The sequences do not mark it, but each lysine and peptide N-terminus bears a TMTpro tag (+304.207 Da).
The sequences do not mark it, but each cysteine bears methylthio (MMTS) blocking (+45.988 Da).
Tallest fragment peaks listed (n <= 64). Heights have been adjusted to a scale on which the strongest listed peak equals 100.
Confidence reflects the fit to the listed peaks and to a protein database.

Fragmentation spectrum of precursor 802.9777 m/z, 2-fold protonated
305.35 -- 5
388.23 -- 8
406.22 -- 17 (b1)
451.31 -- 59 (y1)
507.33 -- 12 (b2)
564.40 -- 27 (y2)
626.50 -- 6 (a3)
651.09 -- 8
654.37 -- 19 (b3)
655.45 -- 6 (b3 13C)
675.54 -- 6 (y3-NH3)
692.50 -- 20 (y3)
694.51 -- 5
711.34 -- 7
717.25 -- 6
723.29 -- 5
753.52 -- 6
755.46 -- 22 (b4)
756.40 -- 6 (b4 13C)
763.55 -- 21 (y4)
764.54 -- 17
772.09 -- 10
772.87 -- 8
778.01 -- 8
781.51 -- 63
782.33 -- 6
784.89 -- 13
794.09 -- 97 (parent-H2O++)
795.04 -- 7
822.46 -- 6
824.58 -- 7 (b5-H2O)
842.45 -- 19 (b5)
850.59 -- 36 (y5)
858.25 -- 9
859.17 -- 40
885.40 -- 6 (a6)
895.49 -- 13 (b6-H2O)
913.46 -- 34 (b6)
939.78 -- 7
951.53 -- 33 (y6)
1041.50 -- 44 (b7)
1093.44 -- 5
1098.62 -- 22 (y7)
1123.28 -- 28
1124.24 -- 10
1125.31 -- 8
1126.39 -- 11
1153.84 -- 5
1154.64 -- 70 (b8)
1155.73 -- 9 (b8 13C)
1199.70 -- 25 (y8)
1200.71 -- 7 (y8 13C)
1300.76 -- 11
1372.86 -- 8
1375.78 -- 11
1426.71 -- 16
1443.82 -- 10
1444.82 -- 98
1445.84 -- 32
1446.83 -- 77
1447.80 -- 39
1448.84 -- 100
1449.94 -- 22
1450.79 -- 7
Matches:
1. TTFTSAQLK - secure
Mods: only the fixed ones; Molecular formula: C60[13C]14H123N13[15N]4O21; Theoretical neutral mass: 1603.9431 Da; Precursor error: -1.4 ppm; Explained intensity: 46%; Bonds covered: 8 of 8; Precursor neutral mass: 1603.941 Da

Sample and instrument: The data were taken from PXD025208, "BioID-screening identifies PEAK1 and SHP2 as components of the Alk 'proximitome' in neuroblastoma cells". Source species: Homo sapiens. Sample details: strain: neuroblastoma cell line expressing inducible ALK-BirA*; material: cells; extract: streptavidin pull-down of biotinylated proteins. Proteolysis was carried out with trypsin. The fragmentation method was CID, and the measurements were made on Orbitrap Fusion Lumos. Fragment tolerance: 0.5 m/z.